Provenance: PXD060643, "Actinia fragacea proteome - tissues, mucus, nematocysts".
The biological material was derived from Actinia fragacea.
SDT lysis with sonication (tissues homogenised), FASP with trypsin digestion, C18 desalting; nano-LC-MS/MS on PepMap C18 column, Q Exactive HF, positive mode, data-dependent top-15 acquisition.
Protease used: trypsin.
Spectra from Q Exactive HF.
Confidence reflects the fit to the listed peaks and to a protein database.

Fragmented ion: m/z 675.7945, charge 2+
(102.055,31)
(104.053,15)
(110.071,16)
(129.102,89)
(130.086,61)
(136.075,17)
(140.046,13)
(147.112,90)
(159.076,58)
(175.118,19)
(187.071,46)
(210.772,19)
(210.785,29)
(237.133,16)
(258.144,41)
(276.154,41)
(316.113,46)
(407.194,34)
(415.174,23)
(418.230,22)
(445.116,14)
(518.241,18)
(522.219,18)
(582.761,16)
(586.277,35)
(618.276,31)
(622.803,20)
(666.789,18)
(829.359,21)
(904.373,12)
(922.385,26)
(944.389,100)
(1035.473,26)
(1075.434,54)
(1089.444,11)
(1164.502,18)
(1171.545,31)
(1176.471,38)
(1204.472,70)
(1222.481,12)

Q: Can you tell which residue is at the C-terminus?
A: Residue: lysine (K).

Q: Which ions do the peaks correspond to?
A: 102.06 [immonium E] | 104.05 [immonium M] | 129.10 [y1-H2O] | 130.09 [y1-NH3] | 147.11 [y1] | 159.08 [a2] | 187.07 [b2] | 258.14 [y2-H2O] | 276.15 [y2] | 316.11 [b3] | 407.19 [y3] | 518.24 [y8++] | 522.22 [y4] | 582.76 [y9++] | 618.28 [y10++] | 666.79 [precursor-H2O++] | 829.36 [b7] | 904.37 [y7-H2O] | 922.39 [y7] | 944.39 [b8] | 1035.47 [y8] | 1075.43 [b9] | 1164.50 [y9] | 1176.47 [a10] | 1204.47 [b10]

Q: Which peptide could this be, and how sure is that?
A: DAEIERDDMEK
Reliability: very high, 99%

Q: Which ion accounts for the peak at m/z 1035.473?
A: That peak, m/z 1035.473, is y8: the last 8 residues (IERDDMEK), charge 1+.

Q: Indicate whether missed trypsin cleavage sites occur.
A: No cut occurred after R6, so the count is 1.